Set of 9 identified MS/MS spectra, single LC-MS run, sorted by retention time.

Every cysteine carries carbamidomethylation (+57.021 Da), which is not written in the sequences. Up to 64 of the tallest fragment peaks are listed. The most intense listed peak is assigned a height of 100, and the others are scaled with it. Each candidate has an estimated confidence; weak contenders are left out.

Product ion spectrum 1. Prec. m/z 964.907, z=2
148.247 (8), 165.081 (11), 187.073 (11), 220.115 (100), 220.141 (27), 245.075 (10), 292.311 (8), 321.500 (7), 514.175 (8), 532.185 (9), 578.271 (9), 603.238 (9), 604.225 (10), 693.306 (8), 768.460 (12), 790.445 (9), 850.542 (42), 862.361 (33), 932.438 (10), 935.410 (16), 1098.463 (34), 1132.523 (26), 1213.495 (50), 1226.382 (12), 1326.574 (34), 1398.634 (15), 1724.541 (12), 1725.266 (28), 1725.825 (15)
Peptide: ADEDTALDYNQDESASGK (90%)
Fragment annotation:
b2 187.073
b5-H2O 514.175
b5 532.185
y6 578.271
y7 693.306
y9 935.410
y10 1098.463
y11 1213.495
y12 1326.574

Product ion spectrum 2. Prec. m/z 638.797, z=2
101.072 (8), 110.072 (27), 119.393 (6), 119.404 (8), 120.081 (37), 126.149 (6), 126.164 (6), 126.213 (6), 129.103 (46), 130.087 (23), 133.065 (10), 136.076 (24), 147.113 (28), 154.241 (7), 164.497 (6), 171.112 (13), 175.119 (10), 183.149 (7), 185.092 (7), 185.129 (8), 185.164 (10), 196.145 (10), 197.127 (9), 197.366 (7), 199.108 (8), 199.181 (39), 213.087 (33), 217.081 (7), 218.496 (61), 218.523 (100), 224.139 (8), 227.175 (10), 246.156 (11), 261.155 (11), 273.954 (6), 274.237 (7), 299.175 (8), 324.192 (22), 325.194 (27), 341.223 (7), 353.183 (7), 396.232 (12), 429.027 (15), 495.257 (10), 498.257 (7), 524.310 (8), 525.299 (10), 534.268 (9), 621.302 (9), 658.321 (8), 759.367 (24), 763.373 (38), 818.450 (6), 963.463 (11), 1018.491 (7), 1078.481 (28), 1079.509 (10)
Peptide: TPDGFTYSFNK (99%)
Fragment annotation:
imm. F 120.081
y1-H2O 129.103
y1-NH3 130.087
imm. Y 136.076
y1 147.113
a2 171.112
b2 199.108
y2 261.155
y4 495.257
y5 658.321
y6 759.367
y8 963.463
y9 1078.481

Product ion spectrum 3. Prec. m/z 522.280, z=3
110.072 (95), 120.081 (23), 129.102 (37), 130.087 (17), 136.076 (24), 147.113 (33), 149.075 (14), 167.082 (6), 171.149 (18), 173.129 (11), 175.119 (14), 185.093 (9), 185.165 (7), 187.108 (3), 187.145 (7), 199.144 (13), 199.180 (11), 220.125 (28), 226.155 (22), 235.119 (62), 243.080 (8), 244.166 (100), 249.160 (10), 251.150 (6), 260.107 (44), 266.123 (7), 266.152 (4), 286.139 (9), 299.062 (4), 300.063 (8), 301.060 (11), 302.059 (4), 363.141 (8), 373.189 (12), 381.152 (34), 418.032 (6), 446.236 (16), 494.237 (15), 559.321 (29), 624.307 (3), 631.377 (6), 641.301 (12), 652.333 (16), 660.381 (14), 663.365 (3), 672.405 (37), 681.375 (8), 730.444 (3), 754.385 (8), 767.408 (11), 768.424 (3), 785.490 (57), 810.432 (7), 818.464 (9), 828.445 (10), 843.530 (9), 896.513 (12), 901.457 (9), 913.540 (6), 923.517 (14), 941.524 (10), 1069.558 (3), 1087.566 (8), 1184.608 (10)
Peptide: HPSVFLFLHQDPK (99%)
Fragment annotation:
imm. H 110.072
imm. F 120.081
y1-H2O 129.102
y1-NH3 130.087
y1 147.113
y2-H2O 226.155
b2 235.119
y2 244.166
int(HQD) 381.152
int(LHQD) 494.237
y5 624.307
b11-H2O++ 652.333
b6-H2O 663.365
b6 681.375
b7-H2O 810.432
b7 828.445
b8-H2O 923.517
b8 941.524
Probably mixed in: MQIILGVDR, charge 2, m/z 522.80; its peaks: y1 175.119, b2 260.107, b3 373.189, y4 446.236, y5 559.321, y6 672.405, y7 785.490

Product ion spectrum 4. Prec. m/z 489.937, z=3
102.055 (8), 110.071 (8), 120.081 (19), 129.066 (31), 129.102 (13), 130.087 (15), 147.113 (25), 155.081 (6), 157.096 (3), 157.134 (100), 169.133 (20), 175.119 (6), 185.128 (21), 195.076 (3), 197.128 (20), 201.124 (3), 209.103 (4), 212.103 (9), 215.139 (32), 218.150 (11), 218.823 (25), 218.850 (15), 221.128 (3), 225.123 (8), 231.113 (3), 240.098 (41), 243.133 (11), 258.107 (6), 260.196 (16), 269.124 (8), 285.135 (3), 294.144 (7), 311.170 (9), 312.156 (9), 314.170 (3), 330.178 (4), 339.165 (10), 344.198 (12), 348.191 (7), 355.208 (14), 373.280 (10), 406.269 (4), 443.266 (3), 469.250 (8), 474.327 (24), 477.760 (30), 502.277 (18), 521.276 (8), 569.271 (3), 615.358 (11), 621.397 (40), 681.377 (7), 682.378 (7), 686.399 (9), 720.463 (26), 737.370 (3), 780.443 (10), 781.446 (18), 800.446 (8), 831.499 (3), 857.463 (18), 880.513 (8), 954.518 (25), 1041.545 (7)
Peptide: AIELSPGNALFHAK (99%)
Fragment annotation:
imm. E 102.055
imm. H 110.071
imm. F 120.081
y1-H2O 129.102
y1-NH3 130.087
y1 147.113
int(PG) 155.081
a2 157.134
b2 185.128
y2-NH3 201.124
int(HA) 209.103
int(IE-CO) 215.139
y2 218.150
int(IE-H2O) 225.123
int(IE) 243.133
int(PGN) 269.124
int(FH) 285.135
b3 314.170
y3 355.208
y9-NH3++ 469.250
y9++ 477.760
y4 502.277
y10++ 521.276
y5 615.358
y6 686.399
y7 800.446
y8 857.463
y9 954.518
y10 1041.545

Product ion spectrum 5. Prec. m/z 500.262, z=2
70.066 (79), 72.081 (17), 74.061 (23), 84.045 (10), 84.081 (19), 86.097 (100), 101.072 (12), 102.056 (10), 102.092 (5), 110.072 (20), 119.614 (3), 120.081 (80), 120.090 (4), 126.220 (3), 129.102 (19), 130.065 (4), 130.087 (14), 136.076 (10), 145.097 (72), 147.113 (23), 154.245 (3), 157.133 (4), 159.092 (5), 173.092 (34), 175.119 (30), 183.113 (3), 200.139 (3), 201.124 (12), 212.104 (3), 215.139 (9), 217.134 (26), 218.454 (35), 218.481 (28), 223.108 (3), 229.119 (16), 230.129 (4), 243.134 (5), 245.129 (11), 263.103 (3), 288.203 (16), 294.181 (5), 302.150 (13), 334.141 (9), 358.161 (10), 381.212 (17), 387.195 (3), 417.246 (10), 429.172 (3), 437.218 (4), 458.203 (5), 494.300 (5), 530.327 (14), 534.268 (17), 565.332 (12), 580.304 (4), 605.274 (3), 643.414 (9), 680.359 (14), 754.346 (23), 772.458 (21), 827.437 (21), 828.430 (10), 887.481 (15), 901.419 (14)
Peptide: TAFDAISFK (99%)
Fragment annotation:
a1 74.061
imm. K-NH3 84.081
imm. L/I 86.097
imm. F 120.081
y1-H2O 129.102
y1-NH3 130.087
a2 145.097
y1 147.113
b2 173.092
int(IS-H2O) 183.113
int(IS) 201.124
int(FD) 263.103
y2 294.181
b3-H2O 302.150
int(AFD) 334.141
y3 381.212
y4 494.300
y5 565.332
y6 680.359
y7 827.437
Probably mixed in: IDEILELR, charge 2, m/z 500.79; its peaks: y1 175.119, b2 229.119, y2 288.203, b3 358.161, y3 417.246, y4 530.327, y5 643.414, y6 772.458, y7 887.481

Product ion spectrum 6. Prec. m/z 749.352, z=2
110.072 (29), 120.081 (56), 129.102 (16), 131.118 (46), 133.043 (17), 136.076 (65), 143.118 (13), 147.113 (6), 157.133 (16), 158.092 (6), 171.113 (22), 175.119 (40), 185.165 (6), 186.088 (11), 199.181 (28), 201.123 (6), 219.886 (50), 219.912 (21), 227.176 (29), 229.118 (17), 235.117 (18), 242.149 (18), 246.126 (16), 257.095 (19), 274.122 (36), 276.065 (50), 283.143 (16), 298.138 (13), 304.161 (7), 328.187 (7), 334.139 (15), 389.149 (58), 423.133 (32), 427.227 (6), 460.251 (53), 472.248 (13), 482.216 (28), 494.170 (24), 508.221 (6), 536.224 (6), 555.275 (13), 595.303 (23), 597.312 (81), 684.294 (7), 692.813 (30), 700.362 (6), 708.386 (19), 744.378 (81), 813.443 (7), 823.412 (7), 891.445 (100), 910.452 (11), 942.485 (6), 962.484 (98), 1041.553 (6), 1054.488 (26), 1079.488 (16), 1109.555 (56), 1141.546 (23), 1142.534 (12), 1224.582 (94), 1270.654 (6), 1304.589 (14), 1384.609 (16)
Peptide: ICDFAFFHGVER (99%)
Fragment annotation:
imm. H 110.072
imm. F 120.081
imm. C(cam) 133.043
y1-NH3 158.092
y1 175.119
int(VE-CO) 201.123
int(VE) 229.118
a2 246.126
b2 274.122
int(CD) 276.065
y2 304.161
int(DFA) 334.139
b3 389.149
int(CDF) 423.133
y4 460.251
int(CDFA) 494.170
a4 508.221
b4 536.224
y9++ 555.275
y5 597.312
y11-NH3++ 684.294
y11++ 692.813
y6 744.378
y7 891.445
y8 962.484
y9 1109.555
y10 1224.582
y11 1384.609
Probably mixed in: LLVEVELIDHSTK, charge 2, m/z 748.42; its peaks: y1 147.113, b2 227.176, y4 472.248, y6 700.362, y7 813.443, y8 942.485, y9 1041.553

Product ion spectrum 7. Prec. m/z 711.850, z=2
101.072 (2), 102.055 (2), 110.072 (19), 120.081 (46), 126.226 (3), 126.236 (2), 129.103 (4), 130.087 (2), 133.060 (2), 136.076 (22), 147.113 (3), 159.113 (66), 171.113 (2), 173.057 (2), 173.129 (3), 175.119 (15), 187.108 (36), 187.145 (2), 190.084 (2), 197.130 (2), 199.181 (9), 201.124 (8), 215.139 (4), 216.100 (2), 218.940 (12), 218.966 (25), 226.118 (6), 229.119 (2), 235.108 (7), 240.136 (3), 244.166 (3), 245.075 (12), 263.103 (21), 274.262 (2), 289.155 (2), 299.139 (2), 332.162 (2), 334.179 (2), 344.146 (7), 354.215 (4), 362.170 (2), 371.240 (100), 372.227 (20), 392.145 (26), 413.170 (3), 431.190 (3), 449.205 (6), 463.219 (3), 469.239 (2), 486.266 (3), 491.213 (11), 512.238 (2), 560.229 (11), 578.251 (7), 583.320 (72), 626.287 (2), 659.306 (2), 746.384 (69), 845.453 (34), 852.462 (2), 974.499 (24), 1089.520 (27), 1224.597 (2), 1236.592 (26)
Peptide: SVFDEVYPDPVR (99%)
Fragment annotation:
imm. E 102.055
imm. F 120.081
imm. Y 136.076
a2 159.113
y1 175.119
b2 187.108
int(PV) 197.130
int(EV-CO) 201.124
int(EV) 229.119
int(FD-CO) 235.108
int(DE) 245.075
int(FD) 263.103
b3 334.179
int(DEV) 344.146
y3-NH3 354.215
int(VFD) 362.170
y3 371.240
int(FDE) 392.145
b4-H2O 431.190
b4 449.205
y4-NH3 469.239
y4 486.266
int(VFDE) 491.213
b5-H2O 560.229
b5 578.251
y5 583.320
b6-H2O 659.306
y6 746.384
y7 845.453
y8 974.499
y9 1089.520
y10 1236.592

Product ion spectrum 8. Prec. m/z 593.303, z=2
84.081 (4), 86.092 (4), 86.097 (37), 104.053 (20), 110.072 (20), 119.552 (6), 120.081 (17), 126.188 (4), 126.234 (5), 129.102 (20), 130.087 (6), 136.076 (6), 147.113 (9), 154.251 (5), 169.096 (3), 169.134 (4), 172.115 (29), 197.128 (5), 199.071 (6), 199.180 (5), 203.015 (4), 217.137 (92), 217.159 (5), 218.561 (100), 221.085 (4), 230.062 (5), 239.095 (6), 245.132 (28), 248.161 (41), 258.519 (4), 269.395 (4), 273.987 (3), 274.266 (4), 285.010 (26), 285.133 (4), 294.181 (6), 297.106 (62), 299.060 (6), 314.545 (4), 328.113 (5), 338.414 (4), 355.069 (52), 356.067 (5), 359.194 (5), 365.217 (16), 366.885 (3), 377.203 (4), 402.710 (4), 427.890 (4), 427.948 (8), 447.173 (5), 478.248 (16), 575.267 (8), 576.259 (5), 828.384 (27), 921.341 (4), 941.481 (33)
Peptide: MLLSNFDAFK (99%)
Fragment annotation:
imm. K-NH3 84.081
imm. L/I 86.097
imm. M 104.053
imm. F 120.081
y1-H2O 129.102
y1-NH3 130.087
y1 147.113
a2 217.137
b2 245.132
y2 294.181
y3 365.217
y7 828.384
y8 941.481

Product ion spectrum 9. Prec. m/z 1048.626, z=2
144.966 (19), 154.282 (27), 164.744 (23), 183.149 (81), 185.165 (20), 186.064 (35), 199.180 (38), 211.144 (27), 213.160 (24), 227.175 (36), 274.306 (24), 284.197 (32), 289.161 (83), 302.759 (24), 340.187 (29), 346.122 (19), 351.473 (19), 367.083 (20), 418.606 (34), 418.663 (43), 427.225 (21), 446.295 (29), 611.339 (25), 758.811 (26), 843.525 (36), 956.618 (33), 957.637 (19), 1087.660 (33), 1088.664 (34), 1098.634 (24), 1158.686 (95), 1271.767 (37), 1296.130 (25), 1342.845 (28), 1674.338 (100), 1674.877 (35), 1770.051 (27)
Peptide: LLTPIESALAMLVNLASVLK (90%)
Fragment annotation:
a2 199.180
b2 227.175
int(PIE) 340.187
y4 446.295
int(PIESAL) 611.339
y8 843.525
y9 956.618
y10 1087.660
y10 13C 1088.664
y11 1158.686
y12 1271.767

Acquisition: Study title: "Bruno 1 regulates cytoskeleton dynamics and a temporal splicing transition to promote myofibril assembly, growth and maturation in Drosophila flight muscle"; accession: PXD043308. The sample is from Drosophila melanogaster. Conditions of this sample: material: flight muscle. The digestion used trypsin. Mass spectrometer: Q Exactive HF. Fragmentation method: HCD.